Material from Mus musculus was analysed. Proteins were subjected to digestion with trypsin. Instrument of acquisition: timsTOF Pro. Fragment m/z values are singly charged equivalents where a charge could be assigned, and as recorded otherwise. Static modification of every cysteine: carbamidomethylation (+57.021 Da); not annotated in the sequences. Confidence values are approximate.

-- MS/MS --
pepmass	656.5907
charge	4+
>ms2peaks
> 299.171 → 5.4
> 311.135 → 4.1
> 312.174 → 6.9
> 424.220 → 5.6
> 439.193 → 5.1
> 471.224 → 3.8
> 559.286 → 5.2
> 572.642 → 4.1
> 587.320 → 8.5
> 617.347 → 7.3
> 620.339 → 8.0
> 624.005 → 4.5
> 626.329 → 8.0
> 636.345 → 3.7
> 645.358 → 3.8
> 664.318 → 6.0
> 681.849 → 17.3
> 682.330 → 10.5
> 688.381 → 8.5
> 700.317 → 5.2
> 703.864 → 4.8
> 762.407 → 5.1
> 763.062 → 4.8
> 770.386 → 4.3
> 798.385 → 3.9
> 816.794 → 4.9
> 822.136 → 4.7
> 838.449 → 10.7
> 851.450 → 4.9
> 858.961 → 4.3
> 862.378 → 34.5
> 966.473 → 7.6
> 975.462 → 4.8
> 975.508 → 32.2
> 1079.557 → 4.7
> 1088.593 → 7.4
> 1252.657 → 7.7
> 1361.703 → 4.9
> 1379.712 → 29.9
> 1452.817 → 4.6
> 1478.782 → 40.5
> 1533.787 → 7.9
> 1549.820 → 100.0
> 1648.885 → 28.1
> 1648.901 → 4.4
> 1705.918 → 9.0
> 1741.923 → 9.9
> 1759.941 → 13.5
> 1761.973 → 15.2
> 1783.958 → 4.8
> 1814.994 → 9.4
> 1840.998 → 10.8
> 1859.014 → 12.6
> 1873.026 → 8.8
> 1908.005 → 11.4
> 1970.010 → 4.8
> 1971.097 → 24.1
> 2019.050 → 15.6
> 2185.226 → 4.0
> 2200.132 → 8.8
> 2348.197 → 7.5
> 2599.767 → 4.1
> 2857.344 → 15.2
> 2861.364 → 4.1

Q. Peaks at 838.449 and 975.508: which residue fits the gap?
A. A gap of 137.059 fits histidine (H), residue mass 137.059.

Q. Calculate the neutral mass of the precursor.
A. It is 2622.334 Da, since (m/z − 1.00728) × 4 gives that value.

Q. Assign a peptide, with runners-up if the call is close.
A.
1. LYFYQM[Oxidation]LVAVQYLHENGIIHR [firm]

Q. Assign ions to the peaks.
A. 1549.82 is y13; 1478.78 is y12; 862.38 is b6; 975.51 is y8; 1379.71 is y11; 1648.89 is y14; 681.85 is y11-NH3++; 2019.05 is y17-H2O; 1761.97 is y15; 838.45 is y7; 2200.13 is y18; 626.33 is y10++; 1088.59 is y9; 312.17 is y2; 424.22 is b3; 299.17 is internal AVQ; 439.19 is internal FYQ; 1361.70 is y11-H2O; 975.46 is b7; 311.14 is internal YF; 798.39 is b6-CH4SO